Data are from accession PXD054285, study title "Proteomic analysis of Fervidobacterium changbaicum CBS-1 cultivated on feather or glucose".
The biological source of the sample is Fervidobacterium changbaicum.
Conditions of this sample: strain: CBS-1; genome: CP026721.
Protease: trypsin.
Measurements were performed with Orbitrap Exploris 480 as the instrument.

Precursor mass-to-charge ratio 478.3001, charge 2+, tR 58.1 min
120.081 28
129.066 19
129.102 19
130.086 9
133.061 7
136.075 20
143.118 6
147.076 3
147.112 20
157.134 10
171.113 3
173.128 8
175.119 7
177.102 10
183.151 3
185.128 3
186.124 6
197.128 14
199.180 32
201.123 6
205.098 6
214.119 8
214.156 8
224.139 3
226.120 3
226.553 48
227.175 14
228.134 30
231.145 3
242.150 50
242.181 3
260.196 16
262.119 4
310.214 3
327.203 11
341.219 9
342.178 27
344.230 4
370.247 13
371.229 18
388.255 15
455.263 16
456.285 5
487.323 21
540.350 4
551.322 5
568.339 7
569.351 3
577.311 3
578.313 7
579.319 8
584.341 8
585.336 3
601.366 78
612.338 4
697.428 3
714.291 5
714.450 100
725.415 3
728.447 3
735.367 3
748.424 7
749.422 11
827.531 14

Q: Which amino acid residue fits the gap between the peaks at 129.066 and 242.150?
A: Difference 113.084, in line with leucine or isoleucine (L/I) (residue mass 113.084).

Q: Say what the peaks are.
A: 129.066 b2; 129.102 y1-H2O; 130.086 y1-NH3; 147.112 y1; 157.134 internal AI-CO; 185.128 internal AI; 186.124 internal NV-CO; 199.180 internal IL-CO; 214.119 internal NV; 214.156 a3; 224.139 b3-H2O; 227.175 internal IL; 228.134 internal LN; 242.150 b3; 260.196 y2; 327.203 internal LNV; 341.219 internal ILN; 342.178 internal NVQ; 370.247 y3-H2O; 371.229 y3-NH3; 388.255 y3; 455.263 internal LNVQ; 487.323 y4; 540.350 a6; 551.322 b6-NH3; 568.339 b6; 584.341 y5-NH3; 601.366 y5; 697.428 y6-NH3; 714.450 y6; 827.531 y7

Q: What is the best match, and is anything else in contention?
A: GAILNVQLK
Posterior probability: 0.99
Close rivals: n/a

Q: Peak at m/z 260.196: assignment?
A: m/z 260.196: y2, the last 2 residues (LK), charge 1+.